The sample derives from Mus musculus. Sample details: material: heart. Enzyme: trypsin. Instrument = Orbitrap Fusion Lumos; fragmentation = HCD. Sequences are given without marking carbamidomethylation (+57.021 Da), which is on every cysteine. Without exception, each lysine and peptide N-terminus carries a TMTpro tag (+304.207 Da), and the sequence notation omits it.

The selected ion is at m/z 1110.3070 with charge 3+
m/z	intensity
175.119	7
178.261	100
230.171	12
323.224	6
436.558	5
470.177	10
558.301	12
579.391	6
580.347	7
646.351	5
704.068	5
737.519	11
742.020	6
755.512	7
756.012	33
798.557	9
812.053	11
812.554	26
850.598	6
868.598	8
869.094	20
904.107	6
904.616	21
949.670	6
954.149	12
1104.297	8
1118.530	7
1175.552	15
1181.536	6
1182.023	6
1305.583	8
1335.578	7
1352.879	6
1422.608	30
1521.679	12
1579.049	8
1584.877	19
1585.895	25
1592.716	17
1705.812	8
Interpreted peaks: y1 +R 175.119 | y5 646.351 | y9 1118.530 | y10 +G 1175.552 | y11 +C 1335.578 | y12 +S 1422.608 | y13 +V 1521.679 | y14 +A 1592.716 | y15 +I 1705.812 | b1 +K 737.519 | b2 +L 850.598 | b3 +V 949.670 | b5^2 +KE 756.012 | b6^2 +I 812.554 | b7^2 +I 869.094 | b8^2 +A 904.616 | b9^2 +V 954.149 | precursor-H2O^3 1104.297
Top candidate: KLVKEIIAVSCGPSQCQETIR
ID confidence: 0.99
Modifications: only the fixed ones
Formula: C126[13C]21H253N33[15N]6O42S2
Calculated monoisotopic mass: 3327.8828 Da
Explained intensity: 46%
Backbone bonds with an ion: 13 of 20
Observed mass: 3327.899 Da
Order taken from the database: K4-E5, P13-C16, Q17-I20